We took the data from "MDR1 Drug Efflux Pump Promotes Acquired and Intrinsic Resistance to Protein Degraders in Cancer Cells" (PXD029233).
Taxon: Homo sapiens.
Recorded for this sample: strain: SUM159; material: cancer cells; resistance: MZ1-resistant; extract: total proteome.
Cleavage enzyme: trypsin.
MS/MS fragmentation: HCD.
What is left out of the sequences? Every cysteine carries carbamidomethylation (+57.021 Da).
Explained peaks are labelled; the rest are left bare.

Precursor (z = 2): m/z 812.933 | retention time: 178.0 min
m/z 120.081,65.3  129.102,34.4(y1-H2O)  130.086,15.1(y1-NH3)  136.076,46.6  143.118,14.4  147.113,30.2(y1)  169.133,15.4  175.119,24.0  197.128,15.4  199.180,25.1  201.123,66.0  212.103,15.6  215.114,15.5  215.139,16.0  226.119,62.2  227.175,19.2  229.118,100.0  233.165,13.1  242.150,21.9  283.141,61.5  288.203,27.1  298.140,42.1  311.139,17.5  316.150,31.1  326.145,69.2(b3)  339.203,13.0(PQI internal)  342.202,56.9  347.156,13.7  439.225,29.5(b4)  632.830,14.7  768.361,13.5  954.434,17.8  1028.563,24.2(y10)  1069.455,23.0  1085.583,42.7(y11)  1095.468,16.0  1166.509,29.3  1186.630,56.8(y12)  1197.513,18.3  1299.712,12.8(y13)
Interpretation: (carb)-GPQITGPSLEGDLGLK 0.40; or something else 0.60
Neutral mass: 1623.851 Da